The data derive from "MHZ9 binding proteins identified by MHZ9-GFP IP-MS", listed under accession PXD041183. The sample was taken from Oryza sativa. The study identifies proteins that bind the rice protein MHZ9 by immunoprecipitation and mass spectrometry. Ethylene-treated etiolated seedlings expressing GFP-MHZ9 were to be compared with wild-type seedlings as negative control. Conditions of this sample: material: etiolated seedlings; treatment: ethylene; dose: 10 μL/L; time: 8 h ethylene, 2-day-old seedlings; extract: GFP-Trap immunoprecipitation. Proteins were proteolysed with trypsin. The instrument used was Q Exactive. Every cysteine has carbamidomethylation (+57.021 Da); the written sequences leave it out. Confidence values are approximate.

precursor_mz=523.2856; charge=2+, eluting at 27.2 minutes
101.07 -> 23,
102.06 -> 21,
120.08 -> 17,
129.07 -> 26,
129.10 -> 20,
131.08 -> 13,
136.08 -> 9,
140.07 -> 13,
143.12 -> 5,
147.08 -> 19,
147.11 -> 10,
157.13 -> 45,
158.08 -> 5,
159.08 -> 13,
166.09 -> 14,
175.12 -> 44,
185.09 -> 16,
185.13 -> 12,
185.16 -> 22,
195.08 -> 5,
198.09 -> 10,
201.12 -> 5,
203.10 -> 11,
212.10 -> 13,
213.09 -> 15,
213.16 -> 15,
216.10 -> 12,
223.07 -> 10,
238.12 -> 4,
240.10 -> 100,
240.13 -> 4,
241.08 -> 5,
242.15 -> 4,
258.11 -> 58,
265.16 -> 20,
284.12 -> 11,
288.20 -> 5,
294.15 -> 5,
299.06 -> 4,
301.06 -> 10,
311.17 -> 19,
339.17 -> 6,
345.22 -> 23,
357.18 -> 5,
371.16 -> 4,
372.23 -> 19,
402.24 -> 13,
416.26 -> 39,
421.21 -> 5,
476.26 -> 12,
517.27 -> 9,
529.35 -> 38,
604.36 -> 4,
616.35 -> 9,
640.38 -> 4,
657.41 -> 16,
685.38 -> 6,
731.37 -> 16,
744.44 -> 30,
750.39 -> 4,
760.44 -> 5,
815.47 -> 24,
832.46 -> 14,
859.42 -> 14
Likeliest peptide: ETASQIAGIR
Match confidence: very high, 99%
Modifications: none | Formula: C43H76N14O16 | Calculated monoisotopic mass: 1044.5564 Da | Precursor mass error: +0.3 ppm | Bonds covered: 8 of 9 | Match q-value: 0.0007 | Observed mass: 1044.557 Da | Stretches of unproven order: E1-T2
Annotated peaks:
- 101.07: Imm-Q
- 102.06: a1
- 175.12: y1
- 203.10: a2
- 213.09: b2-H2O
- 242.15: IAG internal
- 284.12: b3-H2O
- 288.20: y2
- 345.22: y3
- 371.16: b4-H2O
- 416.26: y4
- 529.35: y5
- 640.38: y6-NH3
- 657.41: y6
- 744.44: y7
- 815.47: y8